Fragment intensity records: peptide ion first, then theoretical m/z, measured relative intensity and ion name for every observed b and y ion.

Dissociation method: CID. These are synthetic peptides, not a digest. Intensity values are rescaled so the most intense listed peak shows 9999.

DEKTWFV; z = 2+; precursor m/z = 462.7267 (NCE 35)
237.613 (100) (b4^2)
245.077 (2800) (b2)
265.155 (1999) (y2)
340.692 (100) (y5^2)
373.172 (600) (b3)
404.187 (4499) (b6^2)
405.213 (1899) (y6^2)
451.234 (500) (y3)
474.219 (400) (b4)
552.282 (500) (y4)
660.299 (2199) (b5)
680.377 (4699) (y5)
807.367 (9999) (b6)
809.419 (200) (y6)

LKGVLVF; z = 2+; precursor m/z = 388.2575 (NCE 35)
166.086 (5497) (y1)
242.186 (600) (b2)
265.155 (900) (y2)
305.718 (700) (b6^2)
378.239 (1200) (y3)
398.276 (800) (b4)
511.360 (1100) (b5)
534.329 (500) (y5)
610.429 (9999) (b6)
662.424 (300) (y6)

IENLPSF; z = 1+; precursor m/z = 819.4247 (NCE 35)
243.134 (600) (b2)
253.118 (200) (y2)
350.171 (9398) (y3)
357.177 (4799) (b3)
463.255 (1000) (y4)
470.261 (9999) (b4)
567.314 (800) (b5)
577.298 (900) (y5)
654.346 (1200) (b6)
706.341 (200) (y6)

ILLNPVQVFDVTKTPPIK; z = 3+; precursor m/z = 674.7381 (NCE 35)
227.175 (900) (b2)
227.655 (300) (y4^2)
340.259 (300) (b3)
454.302 (700) (y4)
622.866 (100) (y11^2)
686.895 (200) (y12^2)
784.956 (4699) (y14^2)
833.482 (200) (b15^2)
841.977 (3899) (y15^2)
877.551 (100) (b8)
898.519 (9999) (y16^2)
938.551 (100) (b17^2)
955.062 (600) (y17^2)

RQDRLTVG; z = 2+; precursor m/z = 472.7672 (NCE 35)
175.108 (1000) (y2)
276.155 (200) (y3)
278.651 (3701) (b4^2)
285.167 (1100) (b2)
335.193 (1100) (b5^2)
385.717 (3401) (b6^2)
389.239 (200) (y4)
394.717 (700) (y7^2)
400.194 (9501) (b3)
435.251 (3200) (b7^2)
545.341 (9999) (y5)
556.295 (400) (b4)
660.367 (1999) (y6)
770.427 (500) (b6)
788.426 (2700) (y7)

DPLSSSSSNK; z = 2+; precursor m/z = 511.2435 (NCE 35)
147.113 (200) (y1)
213.087 (700) (b2)
261.156 (300) (y2)
326.171 (4299) (b3)
348.188 (700) (y3)
405.204 (1200) (y8^2)
413.203 (2800) (b4)
435.220 (1300) (y4)
453.730 (4599) (y9^2)
500.235 (4299) (b5)
522.252 (1700) (y5)
587.267 (500) (b6)
609.284 (5800) (y6)
674.299 (600) (b7)
696.316 (9999) (y7)
761.331 (400) (b8)
809.400 (2199) (y8)
875.374 (400) (b9)

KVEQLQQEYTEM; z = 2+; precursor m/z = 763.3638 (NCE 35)
279.101 (860) (y2)
357.213 (1613) (b3)
380.149 (1075) (y3)
427.740 (322) (b7^2)
485.272 (1828) (b4)
492.261 (215) (b8^2)
543.212 (2472) (y4)
573.793 (645) (b9^2)
598.356 (9999) (b5)
624.317 (2687) (b10^2)
672.255 (3118) (y5)
688.838 (8493) (b11^2)
726.414 (3225) (b6)
800.313 (1182) (y6)
854.473 (3441) (b7)
928.372 (1505) (y7)
983.516 (2149) (b8)
1041.456 (753) (y8)
1146.579 (2580) (b9)
1169.514 (430) (y9)
1247.627 (2903) (b10)
1298.557 (860) (y10)
1376.669 (430) (b11)
1397.625 (1075) (y11)

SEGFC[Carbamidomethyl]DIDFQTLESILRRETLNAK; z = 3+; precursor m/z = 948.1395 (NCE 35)
274.103 (100) (b3)
421.172 (200) (b4)
546.325 (200) (y5)
581.202 (100) (b5)
650.888 (300) (y11^2)
696.229 (500) (b6)
715.410 (100) (y12^2)
809.313 (400) (b7)
822.476 (700) (y14^2)
831.468 (200) (y7)
886.505 (800) (y15^2)
924.340 (900) (b8)
960.039 (3701) (y16^2)
987.569 (100) (y8)
1017.553 (5800) (y17^2)
1071.409 (100) (b9)
1074.095 (4399) (y18^2)
1131.608 (6098) (y19^2)
1149.047 (500) (b19^2)
1199.467 (100) (b10)
1211.623 (9999) (y20^2)
1213.738 (400) (y10)
1285.158 (1400) (y21^2)
1300.770 (300) (y11)
1313.668 (6000) (y22^2)
1348.653 (400) (b23^2)

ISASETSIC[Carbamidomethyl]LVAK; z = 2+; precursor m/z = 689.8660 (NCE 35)
201.123 (300) (b2)
218.150 (1400) (y2)
272.160 (200) (b3)
317.218 (1200) (y3)
359.193 (600) (b4)
430.302 (1300) (y4)
488.235 (1400) (b5)
510.773 (200) (y9^2)
554.289 (500) (y10^2)
589.283 (1700) (b6)
590.333 (7099) (y5)
633.324 (1100) (y12^2)
676.315 (500) (b7)
703.417 (3601) (y6)
789.399 (800) (b8)
790.449 (6498) (y7)
891.497 (9999) (y8)
949.430 (400) (b9)
1020.539 (3100) (y9)
1062.514 (600) (b10)
1107.571 (3701) (y10)
1161.582 (1700) (b11)
1178.609 (3100) (y11)
1232.619 (600) (b12)
1265.641 (1000) (y12)